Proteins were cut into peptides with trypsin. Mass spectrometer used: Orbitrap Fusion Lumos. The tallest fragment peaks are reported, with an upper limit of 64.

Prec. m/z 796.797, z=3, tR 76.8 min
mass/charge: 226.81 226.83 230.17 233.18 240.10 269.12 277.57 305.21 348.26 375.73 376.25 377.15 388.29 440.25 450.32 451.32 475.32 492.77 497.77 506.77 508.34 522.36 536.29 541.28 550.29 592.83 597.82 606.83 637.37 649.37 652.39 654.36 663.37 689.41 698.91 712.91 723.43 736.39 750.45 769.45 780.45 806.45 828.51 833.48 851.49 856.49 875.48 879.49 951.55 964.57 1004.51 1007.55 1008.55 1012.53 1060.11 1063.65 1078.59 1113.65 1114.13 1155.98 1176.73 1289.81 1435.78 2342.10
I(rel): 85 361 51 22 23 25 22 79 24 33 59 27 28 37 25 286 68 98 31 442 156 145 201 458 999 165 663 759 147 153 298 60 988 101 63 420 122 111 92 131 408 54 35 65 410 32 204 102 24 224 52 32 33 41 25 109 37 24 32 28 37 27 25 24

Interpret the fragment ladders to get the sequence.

Precursor (3+) at m/z 796.797: neutral mass 2387.369 Da.

In the y series, reading runs from the C-terminus and begins at water plus a proton (19.018):
y1 451.32: +432.30 = K(+304.21)
y2 508.34: +57.02 = G
y4 652.39: +144.05 = a mass that would fit G + S
y5 723.43: +71.04 = A
y6 780.45: +57.02 = G
y7 851.49: +71.04 = A
y8 964.57: +113.08 = L/I
y9 1063.65: +99.08 = V
y10 1176.73: +113.08 = L/I
y11 1289.81: +113.08 = L/I
From the final y ion to the full peptide (MH+): 1098.57 = an open gap

b series read N-terminus first; origin at a proton (1.007):
b1 376.25: +375.24 = A with the terminal +304.21
b2 475.32: +99.07 = V
b4 689.41: +214.09 = a mass that would fit D + V
b? 875.48: +186.07 = a mass that would fit W, or A + D, or E + G
b? 1012.53: +137.05 = H

Across the two ladders, b 1012.53 to the complement of y 1289.81: 87.04 = S

These steps get as far as [TMTpro]-AV[214.09][186.07]HSLLVLAGA[144.05]GK[TMTpro], leaving the gaps open. Mass does not tell L from I, so L stands for either.

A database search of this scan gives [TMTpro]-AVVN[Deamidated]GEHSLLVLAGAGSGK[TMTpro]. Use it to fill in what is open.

- VN[Deamidated]: calculated 214.095, observed 214.09
- GE: calculated 186.064, observed 186.07
- GS: calculated 144.053, observed 144.05
The whole peptide comes to 2387.367 Da, against 2387.369 measured.

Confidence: almost certain
Assignments: 305.21 intact tag | 348.26 a1 | 376.25 b1 | 451.32 y1 | 475.32 b2 | 497.77 b7-H2O(2+) | 506.77 b7(2+) | 508.34 y2 | 541.28 b8-H2O(2+) | 550.29 b8(2+) | 597.82 b9-H2O(2+) | 606.83 b9(2+) | 652.39 y4 | 654.36 b10-H2O(2+) | 663.37 b10(2+) | 689.41 b4 | 712.91 b11(2+) | 723.43 y5 | 769.45 b12(2+) | 780.45 y6 | 833.48 b14(2+) | 851.49 y7 | 875.48 b6 | 964.57 y8 | 1012.53 b7 | 1063.65 y9 | 1176.73 y10 | 1289.81 y11